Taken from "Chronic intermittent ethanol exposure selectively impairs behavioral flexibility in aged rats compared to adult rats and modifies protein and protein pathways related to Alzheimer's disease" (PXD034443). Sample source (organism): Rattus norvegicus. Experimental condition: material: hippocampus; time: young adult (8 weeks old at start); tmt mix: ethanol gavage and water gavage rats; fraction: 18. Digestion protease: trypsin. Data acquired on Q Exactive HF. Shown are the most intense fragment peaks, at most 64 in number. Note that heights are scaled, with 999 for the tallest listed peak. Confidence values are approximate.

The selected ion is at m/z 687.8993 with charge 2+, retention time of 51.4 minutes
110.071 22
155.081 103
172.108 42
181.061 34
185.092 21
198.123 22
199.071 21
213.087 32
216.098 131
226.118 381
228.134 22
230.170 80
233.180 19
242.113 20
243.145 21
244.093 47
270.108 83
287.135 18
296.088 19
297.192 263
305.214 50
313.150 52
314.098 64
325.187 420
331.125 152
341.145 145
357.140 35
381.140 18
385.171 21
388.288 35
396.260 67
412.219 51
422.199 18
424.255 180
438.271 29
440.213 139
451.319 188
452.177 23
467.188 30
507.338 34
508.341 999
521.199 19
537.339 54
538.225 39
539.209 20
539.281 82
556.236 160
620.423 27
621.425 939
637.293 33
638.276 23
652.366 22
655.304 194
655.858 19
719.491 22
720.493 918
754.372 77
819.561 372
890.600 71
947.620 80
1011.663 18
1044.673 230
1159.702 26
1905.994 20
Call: SQDPGAVVLGK(+304.21)
Conf.: high
Not ruled out: none
Modified residues: a TMTpro tag on K11; Elemental formula: C54[13C]7H104N14[15N]2O19; Monoisotopic mass: 1373.7839 Da; Precursor error: +0.1 ppm; Matched intensity: 83%; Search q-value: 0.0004; Taxon: Rattus norvegicus; Neutral mass: 1373.784 Da
Assigned peaks:
110.071 22 none
155.081 103 internal-PG
172.108 42 none
181.061 34 none
185.092 21 internal-DP-CO
198.123 22 none
199.071 21 b2-NH3
213.087 32 internal-DP
216.098 131 b2
226.118 381 internal-PGA
228.134 22 internal-GAV
230.170 80 none
233.180 19 none
242.113 20 none
243.145 21 none
244.093 47 internal-QD
270.108 83 internal-DPG
287.135 18 none
296.088 19 none
297.192 263 none
305.214 50 intact tag
313.150 52 none
314.098 64 b3-NH3
325.187 420 internal-PGAV
331.125 152 b3
341.145 145 internal-QDP
357.140 35 none
381.140 18 none
385.171 21 none
388.288 35 none
396.260 67 none
412.219 51 none
422.199 18 none
424.255 180 internal-PGAVV
438.271 29 none
440.213 139 none
451.319 188 y1
452.177 23 none
467.188 30 b5-H2O
507.338 34 none
508.341 999 y2
521.199 19 none
537.339 54 internal-PGAVVL
538.225 39 b6-H2O
539.209 20 b6-NH3
539.281 82 none
556.236 160 b6
620.423 27 none
621.425 939 y3
637.293 33 b7-H2O
638.276 23 b7-NH3
652.366 22 none
655.304 194 b7
655.858 19 none
719.491 22 none
720.493 918 y4
754.372 77 b8
819.561 372 y5
890.600 71 y6
947.620 80 y7
1011.663 18 none
1044.673 230 y8
1159.702 26 y9
1905.994 20 none